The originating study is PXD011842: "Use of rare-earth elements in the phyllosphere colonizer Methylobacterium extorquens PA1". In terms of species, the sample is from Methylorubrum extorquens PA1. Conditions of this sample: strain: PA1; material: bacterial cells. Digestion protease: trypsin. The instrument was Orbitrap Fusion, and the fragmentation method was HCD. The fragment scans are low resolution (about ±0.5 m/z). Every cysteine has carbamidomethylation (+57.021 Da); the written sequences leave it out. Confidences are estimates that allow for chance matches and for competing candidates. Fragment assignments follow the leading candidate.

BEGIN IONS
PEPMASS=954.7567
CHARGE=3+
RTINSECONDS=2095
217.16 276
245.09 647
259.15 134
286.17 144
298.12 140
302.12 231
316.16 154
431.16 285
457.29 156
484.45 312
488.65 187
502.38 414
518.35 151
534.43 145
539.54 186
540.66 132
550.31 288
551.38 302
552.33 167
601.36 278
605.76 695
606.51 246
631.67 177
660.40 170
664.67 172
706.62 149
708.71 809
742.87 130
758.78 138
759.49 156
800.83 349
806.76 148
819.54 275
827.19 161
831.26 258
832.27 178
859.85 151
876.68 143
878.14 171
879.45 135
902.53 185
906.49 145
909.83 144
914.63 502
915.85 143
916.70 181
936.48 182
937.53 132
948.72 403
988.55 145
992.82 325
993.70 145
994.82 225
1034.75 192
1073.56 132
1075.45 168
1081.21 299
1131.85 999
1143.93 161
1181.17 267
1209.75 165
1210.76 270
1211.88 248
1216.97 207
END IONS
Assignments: 1131.85 [y24++] | 245.09 [b2] | 502.38 [b5] | 948.72 [p-H2O+++] | 1081.21 [y23++] | 431.16 [b4] | 601.36 [b6] | 217.16 [a2] | 1181.17 [y25++] | 1216.97 [y26++] | 902.53 [y18++] | 916.70 [b19++ or y29+++] | 759.49 [b8] | 316.16 [b3] | 988.55 [y20++] | 298.12 [b3-H2O]
Best candidate: DEADAVTGGAATDEKPSESNNEAAADKAAG
Match probability: 0.90
Alternatives: none
Mods: none; Molecular formula: C113H180N34O53; Calculated monoisotopic mass: 2861.2435 Da; Error: +1.7 ppm; Matched intensity: 32%; Cleavages seen: 9 of 29; From protein: Trigger factor (tig, A9W5F4); Neutral mass: 2861.248 Da